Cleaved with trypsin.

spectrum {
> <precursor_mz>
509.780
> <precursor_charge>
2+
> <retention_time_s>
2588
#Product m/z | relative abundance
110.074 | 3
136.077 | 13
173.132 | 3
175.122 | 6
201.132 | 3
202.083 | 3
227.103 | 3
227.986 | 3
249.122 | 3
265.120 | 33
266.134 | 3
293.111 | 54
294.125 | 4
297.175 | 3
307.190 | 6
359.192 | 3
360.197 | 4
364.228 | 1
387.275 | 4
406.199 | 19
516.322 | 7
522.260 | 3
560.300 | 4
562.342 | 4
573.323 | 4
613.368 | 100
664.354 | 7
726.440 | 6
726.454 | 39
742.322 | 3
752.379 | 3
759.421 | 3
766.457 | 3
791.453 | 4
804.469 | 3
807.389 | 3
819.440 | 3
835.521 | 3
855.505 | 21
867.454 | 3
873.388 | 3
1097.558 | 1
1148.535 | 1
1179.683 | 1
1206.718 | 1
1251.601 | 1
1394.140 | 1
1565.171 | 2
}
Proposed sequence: YELPEVIR (0.99)
Modified residues: none
Formula: C47H75N11O14
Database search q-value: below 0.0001
Measured neutral mass: 1017.545 Da
Annotation: 136.077: imm(Y) | 175.122: y1 | 227.103: int(PE) | 265.120: a2 | 293.111: b2 | 307.190: y5(2+) | 387.275: y3 | 406.199: b3 | 516.322: y4 | 613.368: y5 | 726.454: y6 | 855.505: y7